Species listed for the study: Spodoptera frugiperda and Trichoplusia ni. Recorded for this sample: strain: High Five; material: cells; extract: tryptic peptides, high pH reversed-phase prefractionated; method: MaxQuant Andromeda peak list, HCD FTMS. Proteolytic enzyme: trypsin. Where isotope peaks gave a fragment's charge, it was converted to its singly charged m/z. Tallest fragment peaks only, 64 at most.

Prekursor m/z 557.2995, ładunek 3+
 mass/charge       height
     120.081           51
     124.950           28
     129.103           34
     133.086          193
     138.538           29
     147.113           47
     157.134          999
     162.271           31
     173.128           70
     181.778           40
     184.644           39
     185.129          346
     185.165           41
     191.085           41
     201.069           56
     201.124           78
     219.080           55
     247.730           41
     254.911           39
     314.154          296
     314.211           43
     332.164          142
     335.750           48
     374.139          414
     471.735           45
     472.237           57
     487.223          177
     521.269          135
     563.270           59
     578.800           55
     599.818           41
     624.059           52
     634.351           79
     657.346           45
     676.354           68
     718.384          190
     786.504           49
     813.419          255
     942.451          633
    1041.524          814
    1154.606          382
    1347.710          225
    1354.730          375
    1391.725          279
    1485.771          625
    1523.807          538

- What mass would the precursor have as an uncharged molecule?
  It is 1668.877 Da, since (m/z − 1.00728) × 3 gives that value.

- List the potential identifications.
  AIMSLIVEHLEESAK
Confidence: 0.99

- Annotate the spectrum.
  m/z 157.134: a2+
m/z 1041.524: y9+
m/z 942.451: y8+
m/z 1485.771: y13+
m/z 1154.606: y10+
m/z 1354.730: y12+
m/z 185.129: b2+
m/z 314.154: internal IMS-H2O
m/z 813.419: y7+
m/z 1347.710: b12-H2O+
m/z 332.164: internal IMS
m/z 521.269: y9++
m/z 634.351: y11++
m/z 201.124: y2-NH3+
m/z 676.354: y6+
m/z 563.270: y5+
m/z 201.069: internal MS-H2O
m/z 219.080: internal MS
m/z 147.113: y1+
m/z 471.735: y8++
m/z 314.211: internal SLI
m/z 191.085: internal MS-CO
m/z 129.103: y1-H2O+